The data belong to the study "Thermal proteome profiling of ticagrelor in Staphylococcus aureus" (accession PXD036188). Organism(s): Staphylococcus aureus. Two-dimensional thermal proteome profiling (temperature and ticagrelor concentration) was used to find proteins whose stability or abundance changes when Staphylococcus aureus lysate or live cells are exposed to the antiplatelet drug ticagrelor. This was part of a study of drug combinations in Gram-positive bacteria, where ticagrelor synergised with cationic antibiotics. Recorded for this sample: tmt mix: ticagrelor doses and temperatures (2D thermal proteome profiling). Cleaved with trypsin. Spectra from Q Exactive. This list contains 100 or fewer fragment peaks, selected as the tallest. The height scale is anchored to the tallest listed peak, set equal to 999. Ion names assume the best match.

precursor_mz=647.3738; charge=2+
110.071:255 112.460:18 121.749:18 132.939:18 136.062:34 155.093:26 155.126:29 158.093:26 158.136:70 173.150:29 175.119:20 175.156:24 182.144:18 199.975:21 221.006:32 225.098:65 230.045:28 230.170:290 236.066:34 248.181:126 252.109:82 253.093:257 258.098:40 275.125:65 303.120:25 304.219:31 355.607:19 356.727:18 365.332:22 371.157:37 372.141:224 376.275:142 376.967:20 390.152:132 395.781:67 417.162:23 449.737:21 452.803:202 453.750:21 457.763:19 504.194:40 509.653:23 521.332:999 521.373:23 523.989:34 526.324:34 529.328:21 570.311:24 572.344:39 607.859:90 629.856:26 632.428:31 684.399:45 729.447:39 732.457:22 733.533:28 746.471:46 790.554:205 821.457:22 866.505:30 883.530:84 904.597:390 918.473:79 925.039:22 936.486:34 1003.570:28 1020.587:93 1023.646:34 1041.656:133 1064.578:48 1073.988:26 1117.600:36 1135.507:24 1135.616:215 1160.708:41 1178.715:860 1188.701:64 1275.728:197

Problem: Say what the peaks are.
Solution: 521.332 = y5++; 1178.715 = y6+; 904.597 = y4+; 230.170 = tag ion; 253.093 = b2+; 110.071 = immonium H; 372.141 = b3-H2O+; 790.554 = y3+; 452.803 = y4++; 376.275 = y1+; 1041.656 = y5+; 390.152 = b3+; 252.109 = int. HN; 918.473 = b6+; 275.125 = int. HH; 225.098 = a2+; 504.194 = b4+; 733.533 = y2+; 529.328 = int. NGK(+229.16)

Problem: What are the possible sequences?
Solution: DHHNGK(+229.16)K(+229.16) 99%

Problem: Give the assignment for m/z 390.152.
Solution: m/z 390.152 corresponds to b3+, i.e. the first 3 residues (DHH), charge 1+.